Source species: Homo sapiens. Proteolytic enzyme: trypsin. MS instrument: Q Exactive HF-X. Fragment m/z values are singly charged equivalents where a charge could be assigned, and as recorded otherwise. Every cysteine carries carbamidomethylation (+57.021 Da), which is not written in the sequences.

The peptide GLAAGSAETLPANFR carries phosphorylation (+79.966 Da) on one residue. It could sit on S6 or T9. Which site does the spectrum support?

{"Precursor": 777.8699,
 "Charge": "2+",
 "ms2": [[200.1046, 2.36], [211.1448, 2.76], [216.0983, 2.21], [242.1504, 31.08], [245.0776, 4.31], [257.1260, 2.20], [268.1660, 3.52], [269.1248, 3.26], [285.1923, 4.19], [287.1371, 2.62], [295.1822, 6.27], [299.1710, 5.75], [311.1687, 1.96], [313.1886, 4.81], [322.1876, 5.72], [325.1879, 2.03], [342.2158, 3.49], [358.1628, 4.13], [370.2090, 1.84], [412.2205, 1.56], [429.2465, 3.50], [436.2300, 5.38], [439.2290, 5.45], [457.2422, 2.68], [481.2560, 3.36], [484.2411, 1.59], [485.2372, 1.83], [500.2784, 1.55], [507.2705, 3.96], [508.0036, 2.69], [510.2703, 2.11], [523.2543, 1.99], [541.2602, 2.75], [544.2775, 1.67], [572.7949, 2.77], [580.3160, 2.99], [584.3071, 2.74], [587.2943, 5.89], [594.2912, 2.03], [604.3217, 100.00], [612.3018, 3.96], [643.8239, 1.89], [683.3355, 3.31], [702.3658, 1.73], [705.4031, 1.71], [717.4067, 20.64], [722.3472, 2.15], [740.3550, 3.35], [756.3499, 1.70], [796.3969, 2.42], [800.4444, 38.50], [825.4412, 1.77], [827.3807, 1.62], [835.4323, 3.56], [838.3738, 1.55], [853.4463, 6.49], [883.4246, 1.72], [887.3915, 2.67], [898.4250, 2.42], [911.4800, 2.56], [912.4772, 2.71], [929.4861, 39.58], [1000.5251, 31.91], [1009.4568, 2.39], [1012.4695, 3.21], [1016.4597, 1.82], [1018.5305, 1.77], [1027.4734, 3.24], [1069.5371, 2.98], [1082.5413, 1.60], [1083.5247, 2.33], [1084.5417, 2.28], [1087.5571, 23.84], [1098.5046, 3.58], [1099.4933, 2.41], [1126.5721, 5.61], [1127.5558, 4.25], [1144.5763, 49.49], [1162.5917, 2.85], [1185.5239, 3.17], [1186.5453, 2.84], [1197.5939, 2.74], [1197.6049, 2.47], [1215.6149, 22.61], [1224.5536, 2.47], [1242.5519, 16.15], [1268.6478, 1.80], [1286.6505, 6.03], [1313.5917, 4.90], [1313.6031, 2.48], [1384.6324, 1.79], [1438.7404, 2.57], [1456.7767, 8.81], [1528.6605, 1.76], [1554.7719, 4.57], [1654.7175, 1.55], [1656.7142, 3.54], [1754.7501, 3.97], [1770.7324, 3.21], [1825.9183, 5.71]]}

Position of the modification: T9. Written out: GLAAGSAET[Phospho]LPANFR. T9 accounts for b6+ at 457.2422, y8+ at 1027.4734 and y9+ at 1098.5046, which S6 cannot do.

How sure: almost certain
Peak identities:
* 322.19 = y2+ +FR
* 436.23 = y3+ +N
* 507.27 = y4+ +A
* 604.32 = y5+ +P
* 717.41 = y6+ +L
* 898.43 = y7+ +T[Phospho]
* 1027.47 = y8+ +E
* 1098.50 = y9+ +A
* 1185.52 = y10+ +S
* 1242.55 = y11+ +G
* 1313.59 = y12+ +A
* 1384.63 = y13+ +A
* 242.15 = b3+ +GLA
* 313.19 = b4+ +A
* 370.21 = b5+ +G
* 457.24 = b6+ +S
* 587.29 = y5-NH3+
* 800.44 = y7-H3PO4+
* 929.49 = y8-H3PO4+
* 1009.46 = y8-H2O+
* 1000.53 = y9-H3PO4+
* 1087.56 = y10-H3PO4+
* 544.28 = y10-H3PO4++
* 1144.58 = y11-H3PO4+
* 1224.55 = y11-H2O+
* 572.79 = y11-H3PO4++
* 1215.61 = y12-H3PO4+
* 1286.65 = y13-H3PO4+
* 643.82 = y13-H3PO4++
* 295.18 = b4-H2O+
* 439.23 = b6-H2O+
* 510.27 = b7-H2O+
* 740.36 = b9-H3PO4+
* 853.45 = b10-H3PO4+
* 285.19 = a4+
* 342.22 = a5+
* 429.25 = a6+
* 200.10 = int AAG
* 211.14 = int LP
* 216.10 = int AGS
* 287.14 = int AAGS